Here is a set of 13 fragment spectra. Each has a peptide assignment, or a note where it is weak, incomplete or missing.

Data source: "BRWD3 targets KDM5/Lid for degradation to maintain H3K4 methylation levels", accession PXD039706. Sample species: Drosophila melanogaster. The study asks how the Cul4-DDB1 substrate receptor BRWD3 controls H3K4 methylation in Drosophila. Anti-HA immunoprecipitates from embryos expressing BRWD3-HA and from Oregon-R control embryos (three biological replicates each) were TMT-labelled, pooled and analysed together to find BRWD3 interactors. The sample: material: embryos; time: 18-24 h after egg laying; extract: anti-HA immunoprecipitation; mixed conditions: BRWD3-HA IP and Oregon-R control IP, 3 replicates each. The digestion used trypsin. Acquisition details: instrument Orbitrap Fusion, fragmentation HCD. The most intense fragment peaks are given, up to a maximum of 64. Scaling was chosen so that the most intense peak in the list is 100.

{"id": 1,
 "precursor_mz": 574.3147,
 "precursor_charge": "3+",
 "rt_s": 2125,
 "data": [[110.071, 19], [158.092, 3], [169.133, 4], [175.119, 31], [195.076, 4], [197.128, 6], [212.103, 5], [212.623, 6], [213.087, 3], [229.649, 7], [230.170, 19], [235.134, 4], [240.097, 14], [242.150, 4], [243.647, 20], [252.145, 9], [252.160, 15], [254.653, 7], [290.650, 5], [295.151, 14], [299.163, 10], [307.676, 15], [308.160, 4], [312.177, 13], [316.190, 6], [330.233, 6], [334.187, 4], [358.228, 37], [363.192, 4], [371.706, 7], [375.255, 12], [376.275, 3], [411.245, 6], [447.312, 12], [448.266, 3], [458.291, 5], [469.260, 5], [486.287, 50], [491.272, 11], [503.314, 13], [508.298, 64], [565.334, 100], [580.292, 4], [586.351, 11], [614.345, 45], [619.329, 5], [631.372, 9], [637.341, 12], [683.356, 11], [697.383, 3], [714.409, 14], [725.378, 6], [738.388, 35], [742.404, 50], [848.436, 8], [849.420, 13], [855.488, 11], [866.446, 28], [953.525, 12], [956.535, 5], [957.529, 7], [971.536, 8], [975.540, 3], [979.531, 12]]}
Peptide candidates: no confident match

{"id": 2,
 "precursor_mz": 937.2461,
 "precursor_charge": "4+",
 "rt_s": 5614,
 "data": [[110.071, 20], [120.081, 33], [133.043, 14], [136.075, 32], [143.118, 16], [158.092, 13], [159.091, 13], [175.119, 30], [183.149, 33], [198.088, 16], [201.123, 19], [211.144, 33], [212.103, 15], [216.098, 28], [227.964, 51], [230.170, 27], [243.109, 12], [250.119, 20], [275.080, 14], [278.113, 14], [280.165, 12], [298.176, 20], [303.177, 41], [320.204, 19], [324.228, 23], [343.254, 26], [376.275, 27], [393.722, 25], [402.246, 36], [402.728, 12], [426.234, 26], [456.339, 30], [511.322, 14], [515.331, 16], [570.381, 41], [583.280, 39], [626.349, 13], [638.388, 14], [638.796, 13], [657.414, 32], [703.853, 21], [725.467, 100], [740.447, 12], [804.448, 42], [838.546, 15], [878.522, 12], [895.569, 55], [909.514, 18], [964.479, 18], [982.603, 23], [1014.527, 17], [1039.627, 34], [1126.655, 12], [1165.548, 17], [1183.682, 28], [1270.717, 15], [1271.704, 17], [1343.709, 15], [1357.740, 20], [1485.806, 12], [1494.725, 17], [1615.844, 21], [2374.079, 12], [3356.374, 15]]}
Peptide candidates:
* (tmt)-LINSM(ox)C(cam)NSQLSPLSQLVEQSSGSGSGLPLLVQR at M+1 [98%]
Monoisotopic mass: 3743.9389 Da | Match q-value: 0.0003
Interpreted peaks:
133.04	Imm-C(cam)
158.09	y1-NH3
175.12	y1
183.15	int(PL-CO)
198.09	int(SQ-H2O)
201.12	int(LS)
211.14	int(PL)
216.10	int(SQ)
230.17	tag ion
275.08	int(C(cam)N)
280.17	int(LSP-H2O)
298.18	int(LSP)
303.18	y2
324.23	int(LPL)
343.25	b1
402.25	y3
426.23	int(QLSP)
456.34	b2
515.33	y4
570.38	b3
638.39	int(PLSQLV)
657.41	b4
725.47	y6
740.45	b5-CH4SO
804.45	b5
838.55	y7
895.57	y8
964.48	b6
982.60	y9
1014.53	b7-CH4SO
1039.63	y10
1126.66	y11
1165.55	b8
1183.68	y12
1270.72	y13
1357.74	y14
1485.81	y15

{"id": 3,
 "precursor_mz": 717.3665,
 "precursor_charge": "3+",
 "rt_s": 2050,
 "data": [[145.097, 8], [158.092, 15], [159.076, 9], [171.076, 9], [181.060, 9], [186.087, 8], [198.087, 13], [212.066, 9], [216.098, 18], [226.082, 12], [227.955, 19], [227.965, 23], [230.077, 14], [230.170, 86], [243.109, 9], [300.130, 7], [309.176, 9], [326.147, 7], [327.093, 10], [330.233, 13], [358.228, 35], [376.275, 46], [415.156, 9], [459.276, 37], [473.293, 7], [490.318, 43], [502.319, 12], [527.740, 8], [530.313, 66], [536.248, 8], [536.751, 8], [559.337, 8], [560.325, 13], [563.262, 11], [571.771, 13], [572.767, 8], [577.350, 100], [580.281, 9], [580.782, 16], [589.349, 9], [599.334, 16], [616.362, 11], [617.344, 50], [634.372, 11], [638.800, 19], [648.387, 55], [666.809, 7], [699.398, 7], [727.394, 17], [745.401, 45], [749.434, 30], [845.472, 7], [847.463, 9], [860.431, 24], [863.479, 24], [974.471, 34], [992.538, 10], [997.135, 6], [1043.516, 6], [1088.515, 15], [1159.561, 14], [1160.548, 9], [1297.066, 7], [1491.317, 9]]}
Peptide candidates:
* (tmt)-QTASQN(deam)NNAQNTASNK(tmt) [90%]
* (tmt)-QTASQNN(deam)NAQNTASNK(tmt) [5%]
The site of the modification is ambiguous.
Monoisotopic mass: 2149.0765 Da | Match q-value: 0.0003
Interpreted peaks, assuming the first:
158.09	int(NA-CO)
159.08	int(AS)
186.09	int(NA)
198.09	int(SQ-H2O)
216.10	int(SQ)
230.08	int(N(deam)N)
230.17	tag ion
243.11	int(QN)
300.13	int(NNA)
330.23	a1
358.23	b1
376.28	y1
415.16	int(N(deam)NNA)
459.28	b2
473.29	y2-NH3
490.32	y2
502.32	a3
530.31	b3
559.34	y3-H2O
560.33	y3-NH3
577.35	y3
589.35	a4
599.33	b4-H2O
617.34	b4
648.39	y4
727.39	b5-H2O
745.40	b5
749.43	y5
845.47	y6-H2O
860.43	b6
863.48	y6
974.47	b7
1088.52	b8
1159.56	b9

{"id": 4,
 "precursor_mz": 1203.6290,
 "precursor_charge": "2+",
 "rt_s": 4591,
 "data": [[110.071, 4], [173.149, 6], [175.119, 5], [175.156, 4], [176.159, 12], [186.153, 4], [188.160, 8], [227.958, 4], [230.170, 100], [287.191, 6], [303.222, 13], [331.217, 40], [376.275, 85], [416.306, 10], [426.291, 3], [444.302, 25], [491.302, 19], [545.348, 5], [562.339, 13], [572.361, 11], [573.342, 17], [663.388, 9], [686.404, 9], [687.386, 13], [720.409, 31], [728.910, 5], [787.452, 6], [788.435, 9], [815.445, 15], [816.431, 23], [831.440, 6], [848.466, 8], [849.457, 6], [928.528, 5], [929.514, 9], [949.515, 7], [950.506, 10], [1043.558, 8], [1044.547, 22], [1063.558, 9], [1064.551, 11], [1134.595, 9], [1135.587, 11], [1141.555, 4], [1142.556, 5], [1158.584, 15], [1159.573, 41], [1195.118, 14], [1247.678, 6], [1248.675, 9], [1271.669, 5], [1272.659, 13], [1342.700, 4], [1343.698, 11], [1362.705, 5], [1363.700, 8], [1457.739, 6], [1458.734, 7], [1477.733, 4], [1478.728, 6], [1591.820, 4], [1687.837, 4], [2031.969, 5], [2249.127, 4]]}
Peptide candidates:
* (tmt)-TLQ(deam)NELDDLANTQGTADK(tmt) [50%]
* (tmt)-TLQN(deam)ELDDLANTQGTADK(tmt) [40%]
The site of the modification is ambiguous.
Interpreted peaks, assuming the first:
230.17	tag ion
303.22	a1
331.22	b1
376.28	y1
416.31	a2
426.29	b2-H2O
444.30	b2
491.30	y2
545.35	a3
562.34	y3
573.34	b3
663.39	y4
687.39	b4
720.41	y5
788.44	a5
816.43	b5
831.44	y6-NH3
848.47	y6
929.51	b6
949.52	y7
1044.55	b7
1063.56	y8
1134.60	y9
1141.56	b8-H2O
1142.56	b8-H2O M+1
1159.57	b8
1195.12	precursor-NH3 2+
1247.68	y10
1248.68	y10 M+1
1272.66	b9
1343.70	b10
1362.71	y11
1363.70	y11 M+1
1457.74	b11
1458.73	b11 M+1
1477.73	y12
1478.73	y12 M+1

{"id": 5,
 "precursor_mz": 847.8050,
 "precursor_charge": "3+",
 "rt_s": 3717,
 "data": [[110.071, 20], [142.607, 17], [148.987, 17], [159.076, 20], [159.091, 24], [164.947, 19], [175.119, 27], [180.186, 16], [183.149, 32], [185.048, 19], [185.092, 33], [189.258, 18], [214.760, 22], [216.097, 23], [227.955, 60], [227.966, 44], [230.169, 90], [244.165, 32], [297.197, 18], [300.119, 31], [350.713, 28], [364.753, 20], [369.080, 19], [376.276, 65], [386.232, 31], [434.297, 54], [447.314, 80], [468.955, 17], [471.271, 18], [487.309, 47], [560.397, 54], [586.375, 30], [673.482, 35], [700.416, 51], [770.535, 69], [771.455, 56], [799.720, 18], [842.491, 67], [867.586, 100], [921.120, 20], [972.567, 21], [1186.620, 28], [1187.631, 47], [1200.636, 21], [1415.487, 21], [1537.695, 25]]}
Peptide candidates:
* (tmt)-VSAVNAAGTGEPSDSTPPIIAK(tmt) at M+1 [99%]
Monoisotopic mass: 2539.3899 Da | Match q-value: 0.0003
Interpreted peaks:
159.08	int(SA)
185.09	int(PS)
216.10	int(GTG)
230.17	tag ion
300.12	int(PSD)
376.28	y1
434.30	y6 2+
447.31	y2
487.31	b3
560.40	y3
586.38	b4
673.48	y4
700.42	b5
770.54	y5
771.46	b6
842.49	b7
867.59	y6
1186.62	b11
1187.63	b11 M+1

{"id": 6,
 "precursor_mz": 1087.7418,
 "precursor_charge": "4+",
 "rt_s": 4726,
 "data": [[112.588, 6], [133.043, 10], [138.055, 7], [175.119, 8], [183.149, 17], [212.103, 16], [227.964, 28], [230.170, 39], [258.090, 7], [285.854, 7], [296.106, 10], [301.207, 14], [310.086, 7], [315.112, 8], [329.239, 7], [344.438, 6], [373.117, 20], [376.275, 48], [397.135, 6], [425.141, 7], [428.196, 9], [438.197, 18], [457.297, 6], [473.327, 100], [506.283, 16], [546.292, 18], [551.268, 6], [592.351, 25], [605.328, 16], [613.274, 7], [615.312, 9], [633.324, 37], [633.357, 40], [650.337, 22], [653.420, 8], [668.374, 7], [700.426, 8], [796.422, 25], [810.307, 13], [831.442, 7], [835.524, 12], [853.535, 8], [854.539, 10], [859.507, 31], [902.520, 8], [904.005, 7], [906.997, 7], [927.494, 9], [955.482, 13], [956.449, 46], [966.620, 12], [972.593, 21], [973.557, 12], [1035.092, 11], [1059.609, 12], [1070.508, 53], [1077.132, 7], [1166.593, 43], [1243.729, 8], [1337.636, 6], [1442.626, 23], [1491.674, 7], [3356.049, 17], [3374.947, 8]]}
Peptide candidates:
* (tmt)-VGC(cam)SPPQDPC(cam)DPNPC(cam)GLNALC(cam)ELDNGNPIC(cam)YC(cam)PK(tmt) at M+1 [50%]
* (tmt)-VGC(cam)SPPQDPC(cam)DPNPC(cam)GLNALC(cam)ELDN(deam)GNPIC(cam)YC(cam)PK(tmt) [25%]
* (tmt)-VGC(cam)SPPQDPC(cam)DPNPC(cam)GLN(deam)ALC(cam)ELDNGNPIC(cam)YC(cam)PK(tmt) [5%]
* (tmt)-VGC(cam)SPPQDPC(cam)DPN(deam)PC(cam)GLNALC(cam)ELDNGNPIC(cam)YC(cam)PK(tmt) [5%]
Deamidation and a 13C precursor both add about 1 Da.
Interpreted peaks, assuming the first:
133.04	Imm-C(cam)
212.10	int(PN)
230.17	tag ion
258.09	int(PC(cam))
315.11	int(PC(cam)G)
329.24	b1
373.12	int(DPC(cam))
376.28	y1
428.20	int(PC(cam)GL)
438.20	int(PPQD)
473.33	y2
546.29	b3
605.33	a4
613.27	int(PC(cam)GLNA)
615.31	b4-H2O
633.32	b4
633.36	y3
796.42	y4
927.49	a7
955.48	b7
956.45	y5
1070.51	b8
1166.59	y7
1337.64	y9
1442.63	b11

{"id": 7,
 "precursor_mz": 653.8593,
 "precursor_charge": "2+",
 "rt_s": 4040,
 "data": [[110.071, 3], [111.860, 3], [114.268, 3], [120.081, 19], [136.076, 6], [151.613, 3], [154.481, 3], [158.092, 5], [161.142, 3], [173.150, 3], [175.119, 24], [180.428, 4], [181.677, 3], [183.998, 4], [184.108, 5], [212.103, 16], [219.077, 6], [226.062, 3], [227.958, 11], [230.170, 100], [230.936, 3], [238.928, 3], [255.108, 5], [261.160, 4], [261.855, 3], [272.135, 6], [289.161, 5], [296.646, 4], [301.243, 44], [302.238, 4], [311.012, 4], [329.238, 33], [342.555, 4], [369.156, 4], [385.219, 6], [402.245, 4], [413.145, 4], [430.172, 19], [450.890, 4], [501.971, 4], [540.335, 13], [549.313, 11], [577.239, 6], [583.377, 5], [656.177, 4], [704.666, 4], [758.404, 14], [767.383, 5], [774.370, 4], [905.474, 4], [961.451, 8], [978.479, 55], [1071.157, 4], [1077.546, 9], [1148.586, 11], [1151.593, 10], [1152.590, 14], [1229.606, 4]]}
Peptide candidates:
* (tmt)-VPNW(diox)FLNR [90%]
Monoisotopic mass: 1305.7033 Da | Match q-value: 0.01
Interpreted peaks:
120.08	Imm-F
158.09	y1-NH3
175.12	y1
184.11	int(PN-CO)
212.10	int(PN)
230.17	tag ion
261.16	int(FL)
272.14	y2-NH3
289.16	y2
301.24	a1
329.24	b1
385.22	y3-NH3
402.25	y3
430.17	int(PNW(diox))
540.34	b3
549.31	y4
577.24	int(PNW(diox)F)
758.40	b4
767.38	y5
905.47	b5
961.45	y7-NH3
978.48	y7

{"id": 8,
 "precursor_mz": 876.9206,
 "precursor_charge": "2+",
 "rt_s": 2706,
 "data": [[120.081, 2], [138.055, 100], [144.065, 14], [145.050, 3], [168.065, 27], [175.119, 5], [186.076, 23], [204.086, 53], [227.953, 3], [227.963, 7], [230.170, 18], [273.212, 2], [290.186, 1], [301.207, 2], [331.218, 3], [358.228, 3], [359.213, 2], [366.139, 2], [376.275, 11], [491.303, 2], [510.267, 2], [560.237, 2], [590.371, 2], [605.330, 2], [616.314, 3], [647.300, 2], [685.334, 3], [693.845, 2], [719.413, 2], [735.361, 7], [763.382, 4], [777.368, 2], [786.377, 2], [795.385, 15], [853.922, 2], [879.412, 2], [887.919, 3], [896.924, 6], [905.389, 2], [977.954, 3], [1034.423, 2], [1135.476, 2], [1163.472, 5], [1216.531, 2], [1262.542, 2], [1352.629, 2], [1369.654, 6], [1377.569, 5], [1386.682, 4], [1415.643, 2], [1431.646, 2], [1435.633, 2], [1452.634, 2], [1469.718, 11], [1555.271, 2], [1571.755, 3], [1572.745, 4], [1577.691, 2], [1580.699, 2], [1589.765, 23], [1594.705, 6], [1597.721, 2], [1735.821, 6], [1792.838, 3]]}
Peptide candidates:
* (tmt)-AGEC(cam)T(fo)EEEVDK(tmt) [40%]
Interpreted peaks:
230.17	tag ion
273.21	a1
301.21	b1
358.23	b2
376.28	y1
491.30	y2
590.37	y3
647.30	b4
719.41	y4
905.39	b6
1034.42	b7
1135.48	a8
1163.47	b8
1262.54	b9
1377.57	b10
1452.63	y10

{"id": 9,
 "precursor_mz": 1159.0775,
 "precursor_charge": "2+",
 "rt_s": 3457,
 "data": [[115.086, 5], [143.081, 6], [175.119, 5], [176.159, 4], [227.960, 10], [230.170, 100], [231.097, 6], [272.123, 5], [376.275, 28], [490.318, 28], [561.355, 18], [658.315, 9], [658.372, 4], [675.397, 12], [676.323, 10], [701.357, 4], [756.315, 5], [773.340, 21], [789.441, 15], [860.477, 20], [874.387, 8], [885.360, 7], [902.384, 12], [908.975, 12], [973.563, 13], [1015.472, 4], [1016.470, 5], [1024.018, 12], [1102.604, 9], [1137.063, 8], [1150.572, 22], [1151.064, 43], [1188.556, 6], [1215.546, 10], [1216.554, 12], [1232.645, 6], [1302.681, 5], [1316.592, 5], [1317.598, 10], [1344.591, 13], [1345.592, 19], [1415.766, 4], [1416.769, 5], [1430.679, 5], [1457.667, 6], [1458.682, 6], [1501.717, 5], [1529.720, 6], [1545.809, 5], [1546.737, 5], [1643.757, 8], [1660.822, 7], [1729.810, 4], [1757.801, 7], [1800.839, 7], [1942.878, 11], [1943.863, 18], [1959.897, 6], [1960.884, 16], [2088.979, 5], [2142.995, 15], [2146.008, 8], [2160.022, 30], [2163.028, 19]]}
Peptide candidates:
* AAETERDELAEEIANNANK(tmt) [99%]
Monoisotopic mass: 2316.1396 Da | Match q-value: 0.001
Interpreted peaks:
115.09	a2
143.08	b2
230.17	tag ion
272.12	b3
376.28	y1
490.32	y2
561.36	y3
658.32	b6
658.37	y4-NH3
675.40	y4
756.32	b7-NH3
773.34	b7
789.44	y5
860.48	y6
874.39	a8
885.36	b8-NH3
902.38	b8
973.56	y7
1015.47	b9
1016.47	b9 M+1
1102.60	y8
1150.57	precursor-NH3 2+
1151.06	precursor-NH3 2+ M+1
1215.55	b11
1216.55	b11 M+1
1302.68	y10
1316.59	a12
1344.59	b12
1345.59	b12 M+1
1415.77	y11
1416.77	y11 M+1
1457.67	b13
1458.68	b13 M+1

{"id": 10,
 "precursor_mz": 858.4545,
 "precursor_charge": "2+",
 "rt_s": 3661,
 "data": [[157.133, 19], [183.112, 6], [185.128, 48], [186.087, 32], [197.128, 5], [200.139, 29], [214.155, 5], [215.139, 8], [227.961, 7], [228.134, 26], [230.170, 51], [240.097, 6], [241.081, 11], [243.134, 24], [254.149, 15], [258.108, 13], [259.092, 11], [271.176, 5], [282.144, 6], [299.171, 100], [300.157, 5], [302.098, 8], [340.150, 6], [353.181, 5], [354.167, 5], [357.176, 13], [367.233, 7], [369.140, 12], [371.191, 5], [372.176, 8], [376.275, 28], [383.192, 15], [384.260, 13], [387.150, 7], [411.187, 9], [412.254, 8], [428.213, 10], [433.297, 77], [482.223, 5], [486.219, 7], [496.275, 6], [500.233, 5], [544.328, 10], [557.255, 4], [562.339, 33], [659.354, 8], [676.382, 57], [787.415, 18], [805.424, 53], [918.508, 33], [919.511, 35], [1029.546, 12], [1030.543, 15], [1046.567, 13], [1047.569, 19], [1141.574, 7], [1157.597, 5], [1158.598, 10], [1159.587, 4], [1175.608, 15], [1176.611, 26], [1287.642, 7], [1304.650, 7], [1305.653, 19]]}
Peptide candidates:
* IANLEEQLENEGK(tmt) [99%]
Monoisotopic mass: 1714.8940 Da | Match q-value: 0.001
Interpreted peaks:
157.13	a2
185.13	b2
186.09	int(AN)
200.14	int(NL-CO)
215.14	int(LE-CO)
228.13	int(NL)
230.17	tag ion
240.10	int(EQ-H2O)
241.08	int(EE-H2O)
243.13	int(LE)
258.11	int(EQ)
259.09	int(EE)
271.18	a3
282.14	b3-NH3
299.17	b3
353.18	int(EQL-H2O)
354.17	int(LEE-H2O)
357.18	int(NLE)
369.14	int(EEQ-H2O)
371.19	int(EQL)
372.18	int(LEE)
376.28	y1
384.26	a4
387.15	int(EEQ)
412.25	b4
428.21	int(ANLE)
433.30	y2
486.22	int(NLEE)
500.23	int(LEEQ)
544.33	y3-H2O
562.34	y3
659.35	y4-NH3
676.38	y4
787.42	y5-H2O
805.42	y5
918.51	y6
919.51	y6 M+1
1029.55	y7-NH3
1030.54	y7-NH3 M+1
1046.57	y7
1157.60	y8-H2O
1175.61	y8
1304.65	y9

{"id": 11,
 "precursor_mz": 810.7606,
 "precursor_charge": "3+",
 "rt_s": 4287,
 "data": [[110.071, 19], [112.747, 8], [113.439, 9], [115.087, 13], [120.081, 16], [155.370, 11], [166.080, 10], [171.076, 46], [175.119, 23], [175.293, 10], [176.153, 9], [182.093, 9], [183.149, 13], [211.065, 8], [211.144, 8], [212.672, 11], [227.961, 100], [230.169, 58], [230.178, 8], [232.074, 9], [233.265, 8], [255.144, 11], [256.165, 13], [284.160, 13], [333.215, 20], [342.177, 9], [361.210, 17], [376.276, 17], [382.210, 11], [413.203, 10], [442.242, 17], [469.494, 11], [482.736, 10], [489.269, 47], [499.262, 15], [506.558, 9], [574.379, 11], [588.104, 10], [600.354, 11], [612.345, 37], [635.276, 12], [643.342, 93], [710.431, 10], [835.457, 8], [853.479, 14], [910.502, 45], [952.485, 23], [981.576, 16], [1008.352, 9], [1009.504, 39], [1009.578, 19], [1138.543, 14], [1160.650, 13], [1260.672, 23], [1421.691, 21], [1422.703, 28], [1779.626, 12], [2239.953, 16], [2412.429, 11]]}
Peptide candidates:
* (tmt)-MGAPGPIGVP(ox)GLEGPAGDIGPP(ox)GR [70%]
Interpreted peaks:
171.08	int(P(ox)G)
175.12	y1
183.15	int(PI-CO)
211.14	int(PI)
230.17	tag ion
284.16	int(P(ox)GL)
333.22	a1
361.21	b1
413.20	int(P(ox)GLE)
442.24	y4
489.27	b3
499.26	y5
612.35	y6
643.34	b5
853.48	b7
910.50	b8
952.49	y10
981.58	a9
1009.50	y11
1009.58	b9
1138.54	y12
1421.69	y15
1422.70	y15 M+1

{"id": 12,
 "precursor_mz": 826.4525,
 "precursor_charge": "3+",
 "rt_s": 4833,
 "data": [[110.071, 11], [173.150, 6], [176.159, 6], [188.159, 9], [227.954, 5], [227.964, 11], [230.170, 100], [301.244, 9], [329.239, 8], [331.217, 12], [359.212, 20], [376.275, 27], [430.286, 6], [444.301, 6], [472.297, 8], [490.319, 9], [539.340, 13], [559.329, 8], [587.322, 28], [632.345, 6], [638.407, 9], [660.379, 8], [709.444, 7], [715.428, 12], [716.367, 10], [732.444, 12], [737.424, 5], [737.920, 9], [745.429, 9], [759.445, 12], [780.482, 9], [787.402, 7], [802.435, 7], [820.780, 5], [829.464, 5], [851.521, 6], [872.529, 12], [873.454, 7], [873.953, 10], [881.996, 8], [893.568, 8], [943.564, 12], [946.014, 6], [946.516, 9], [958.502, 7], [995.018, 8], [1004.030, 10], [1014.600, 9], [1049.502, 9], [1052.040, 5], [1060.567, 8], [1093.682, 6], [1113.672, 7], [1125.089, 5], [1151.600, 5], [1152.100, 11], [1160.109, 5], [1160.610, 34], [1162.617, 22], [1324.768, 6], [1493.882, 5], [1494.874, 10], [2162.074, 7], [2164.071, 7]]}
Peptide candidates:
* (tmt)-ELDEAFDK(tmt)IED(-h2o)LENK(tmt) [85%]
Monoisotopic mass: 2476.3306 Da | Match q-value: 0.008
Interpreted peaks:
230.17	tag ion
331.22	a1
359.21	b1
376.28	y1
444.30	a2
472.30	b2
490.32	y2
559.33	a3
587.32	b3
716.37	b4
732.44	y4
787.40	b5
820.78	precursor-NH3 3+
829.46	y5
873.45	b11 2+
873.95	b11 2+ M+1
946.01	y12 2+
946.52	y12 2+ M+1
958.50	y6
995.02	y13-NH3 2+
1049.50	b7

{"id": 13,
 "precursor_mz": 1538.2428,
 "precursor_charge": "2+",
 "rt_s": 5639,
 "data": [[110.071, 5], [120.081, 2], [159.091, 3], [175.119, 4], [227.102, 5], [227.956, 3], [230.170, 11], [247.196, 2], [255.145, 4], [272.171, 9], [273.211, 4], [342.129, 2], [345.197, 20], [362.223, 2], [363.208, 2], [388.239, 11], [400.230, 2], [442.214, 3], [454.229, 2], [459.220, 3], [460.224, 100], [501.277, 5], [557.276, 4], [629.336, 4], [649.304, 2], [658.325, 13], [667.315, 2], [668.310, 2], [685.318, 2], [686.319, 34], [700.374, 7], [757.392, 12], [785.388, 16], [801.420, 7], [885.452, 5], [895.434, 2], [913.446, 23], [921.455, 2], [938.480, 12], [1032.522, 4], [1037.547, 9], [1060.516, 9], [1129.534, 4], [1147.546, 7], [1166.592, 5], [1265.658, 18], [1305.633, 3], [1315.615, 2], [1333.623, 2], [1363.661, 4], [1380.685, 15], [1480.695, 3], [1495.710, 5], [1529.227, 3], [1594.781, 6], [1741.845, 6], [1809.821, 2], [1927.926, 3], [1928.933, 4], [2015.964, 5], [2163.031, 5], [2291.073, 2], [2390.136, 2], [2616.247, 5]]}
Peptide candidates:
* (tmt)-DDPEVQFSWFVDDVEVHTAQTQPR at M+1 [99%]
Monoisotopic mass: 3073.4620 Da | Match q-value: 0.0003
Interpreted peaks:
110.07	Imm-H
120.08	Imm-F
159.09	Imm-W
175.12	y1
227.10	int(PE)
230.17	tag ion
255.15	y2-NH3
272.17	y2
342.13	int(DPE)
345.20	b1
400.23	y3
442.21	b2-H2O
454.23	int(PEVQ)
460.22	b2
501.28	y4
557.28	b3
629.34	y5
658.33	a4
668.31	b4-H2O
686.32	b4
700.37	y6
757.39	a5
785.39	b5
801.42	y7
885.45	a6
895.43	b6-H2O
913.45	b6
921.46	y8-NH3
938.48	y8
1032.52	a7
1037.55	y9
1060.52	b7
1129.53	b8-H2O
1147.55	b8
1166.59	y10
1265.66	y11
1305.63	a9
1315.62	b9-H2O
1333.62	b9
1363.66	y12-NH3
1380.69	y12
1480.70	b10
1495.71	y13
1529.23	precursor-NH3 2+
1594.78	y14
1741.85	y15
1809.82	b13
1927.93	y16
1928.93	y16 M+1